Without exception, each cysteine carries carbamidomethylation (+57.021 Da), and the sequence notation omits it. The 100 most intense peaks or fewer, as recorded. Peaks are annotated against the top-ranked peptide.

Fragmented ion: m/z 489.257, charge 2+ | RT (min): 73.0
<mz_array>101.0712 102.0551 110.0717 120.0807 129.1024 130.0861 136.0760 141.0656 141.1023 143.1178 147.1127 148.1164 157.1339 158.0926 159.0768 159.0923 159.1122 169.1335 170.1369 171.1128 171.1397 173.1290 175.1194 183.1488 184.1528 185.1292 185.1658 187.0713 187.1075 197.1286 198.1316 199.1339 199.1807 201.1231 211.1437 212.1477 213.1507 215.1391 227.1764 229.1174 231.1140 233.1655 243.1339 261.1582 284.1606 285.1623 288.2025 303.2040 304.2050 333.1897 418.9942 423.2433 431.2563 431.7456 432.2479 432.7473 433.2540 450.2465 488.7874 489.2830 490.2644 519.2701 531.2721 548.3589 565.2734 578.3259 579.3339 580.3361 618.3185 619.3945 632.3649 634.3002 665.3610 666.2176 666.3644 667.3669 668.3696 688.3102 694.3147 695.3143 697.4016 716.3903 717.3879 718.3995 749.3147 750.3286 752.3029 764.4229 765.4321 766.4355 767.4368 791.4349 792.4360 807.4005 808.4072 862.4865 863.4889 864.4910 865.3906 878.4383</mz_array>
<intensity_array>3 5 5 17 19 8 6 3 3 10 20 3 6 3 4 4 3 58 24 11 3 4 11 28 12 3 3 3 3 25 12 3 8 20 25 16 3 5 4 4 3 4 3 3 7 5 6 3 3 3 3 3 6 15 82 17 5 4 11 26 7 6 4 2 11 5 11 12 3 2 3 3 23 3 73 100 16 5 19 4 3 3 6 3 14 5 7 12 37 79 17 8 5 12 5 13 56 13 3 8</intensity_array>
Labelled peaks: 694.3147 = y6; 120.0807 = imm F; 807.4005 = y7; 175.1194 = y1; 565.2734 = y5; 171.1128 = b2; 143.1178 = a2; 878.4383 = y8; 808.4072 = y7 13C; 102.0551 = imm E; 695.3143 = y6 13C; 450.2465 = y4; 158.0926 = y1-NH3
Likeliest peptide: VAIEDAFGR - 90%
Calculated monoisotopic mass: 976.4978 Da; Intensity explained: 10%; Measured neutral mass: 976.499 Da; Order not fixed by the main ion series: A6-G8

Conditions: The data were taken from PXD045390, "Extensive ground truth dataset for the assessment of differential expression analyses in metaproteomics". Proteins were digested with trypsin. Instrument: Orbitrap Exploris 480, HCD.